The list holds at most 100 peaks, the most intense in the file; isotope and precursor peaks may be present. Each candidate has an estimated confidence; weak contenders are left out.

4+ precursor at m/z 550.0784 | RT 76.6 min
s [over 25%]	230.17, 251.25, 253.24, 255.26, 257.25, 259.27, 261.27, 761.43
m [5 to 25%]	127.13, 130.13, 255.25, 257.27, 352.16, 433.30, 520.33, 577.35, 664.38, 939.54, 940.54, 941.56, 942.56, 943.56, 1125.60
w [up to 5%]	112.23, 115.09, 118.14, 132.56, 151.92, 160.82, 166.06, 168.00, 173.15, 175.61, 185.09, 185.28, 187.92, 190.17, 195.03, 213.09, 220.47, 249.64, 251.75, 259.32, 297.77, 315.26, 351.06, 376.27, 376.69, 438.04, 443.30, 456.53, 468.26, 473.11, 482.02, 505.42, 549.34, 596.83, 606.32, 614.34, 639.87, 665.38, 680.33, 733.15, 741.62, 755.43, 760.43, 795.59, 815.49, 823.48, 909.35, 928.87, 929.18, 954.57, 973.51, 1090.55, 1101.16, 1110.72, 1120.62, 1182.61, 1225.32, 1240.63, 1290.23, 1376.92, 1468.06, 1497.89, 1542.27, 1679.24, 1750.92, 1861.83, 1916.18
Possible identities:
1. [+229.1629]-GIK[+229.1629]PDRVPDPSGSGK[+229.1629] [0.99]
PTMs: a TMT 6/10/11-plex tag on the N-terminus, a TMT 6/10/11-plex tag on K3 and a TMT 6/10/11-plex tag on K15
Bonds covered: 7 of 14
Protein match: Dynein heavy chain, axonemal (MGAL_10B002920, A0A8B6BVQ6)
Protein positions: 2707-2721
Measured neutral mass: 2196.284 Da
Order not fixed by the main ion series: G1-V7, P8-D9
Peak assignments:
y6 761.43
whole tag 230.17
y5 664.38
y4 577.35
reporter 127.13
y2 433.30
y3 520.33
reporter 130.13
y1 376.27
y8 973.51
y5+i 665.38

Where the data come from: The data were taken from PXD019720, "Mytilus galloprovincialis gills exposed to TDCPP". Sample source (organism): Mytilus galloprovincialis. Cleavage enzyme: trypsin. The mass spectrometer used for acquisition was LTQ Orbitrap Elite.